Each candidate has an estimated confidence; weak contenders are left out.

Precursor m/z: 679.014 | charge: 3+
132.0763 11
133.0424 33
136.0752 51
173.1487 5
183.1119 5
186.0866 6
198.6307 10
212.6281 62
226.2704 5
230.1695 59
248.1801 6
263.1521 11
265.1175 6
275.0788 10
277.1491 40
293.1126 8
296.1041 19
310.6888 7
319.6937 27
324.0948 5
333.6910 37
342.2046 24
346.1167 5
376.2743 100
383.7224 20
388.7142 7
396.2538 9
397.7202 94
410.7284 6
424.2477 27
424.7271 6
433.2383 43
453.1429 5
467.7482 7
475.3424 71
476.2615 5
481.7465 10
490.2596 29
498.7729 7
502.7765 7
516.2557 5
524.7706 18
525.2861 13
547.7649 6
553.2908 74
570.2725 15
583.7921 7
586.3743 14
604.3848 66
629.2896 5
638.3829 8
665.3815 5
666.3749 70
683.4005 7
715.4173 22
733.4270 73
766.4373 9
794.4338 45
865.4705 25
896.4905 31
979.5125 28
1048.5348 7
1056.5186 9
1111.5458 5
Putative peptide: [TMT6plex]-H[Carbamidomethyl]ELQANC[Carbamidomethyl]YEEVK[TMT6plex] (confidence 90%)
PTMs: a TMT 6/10/11-plex tag on the N-terminus, carbamidomethylation on H1, carbamidomethylation on C7 and a TMT 6/10/11-plex tag on K12; Chemical formula: C82[13C]8H141N21[15N]2O28S; Intensity explained: 82%; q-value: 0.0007; Protein match: Cofilin-1 (CFL1, P23528); Protein positions: 133-144; Taxon: Homo sapiens; Residues whose order the peaks leave open: none
Explained peaks: 133.0424 = imm(C(cam)) | 136.0752 = imm(Y) | 186.0866 = internal-AN | 212.6281 = b1^2+ | 230.1695 = intact tag | 265.1175 = internal-YE-CO | 275.0788 = internal-NC[Carbamidomethyl] | 277.1491 = b2^2+ | 293.1126 = internal-YE | 333.6910 = b3^2+ | 346.1167 = internal-ANC[Carbamidomethyl] | 376.2743 = y1 | 388.7142 = b4-H2O^2+ | 396.2538 = a1 | 397.7202 = b4^2+ | 424.2477 = b1 | 424.7271 = b5-NH3^2+ | 433.2383 = b5^2+ | 453.1429 = internal-C[Carbamidomethyl]YE | 475.3424 = y2 | 481.7465 = b6-NH3^2+ | 490.2596 = b6^2+ | 553.2908 = b2 | 570.2725 = b7^2+ | 586.3743 = y3-H2O | 604.3848 = y3 | 638.3829 = a3 | 666.3749 = b3 | 715.4173 = y4-H2O | 733.4270 = y4 | 766.4373 = a4 | 794.4338 = b4 | 865.4705 = b5 | 896.4905 = y5 | 979.5125 = b6 | 1056.5186 = y6

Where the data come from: The sample comes from Homo sapiens. Sample conditions: strain: SaOS-2; material: osteosarcoma cells; tmt mix: MST4 overexpression and empty vector control, three replicates each. The digestion used trypsin. Instrument: Orbitrap Fusion; fragmentation: HCD.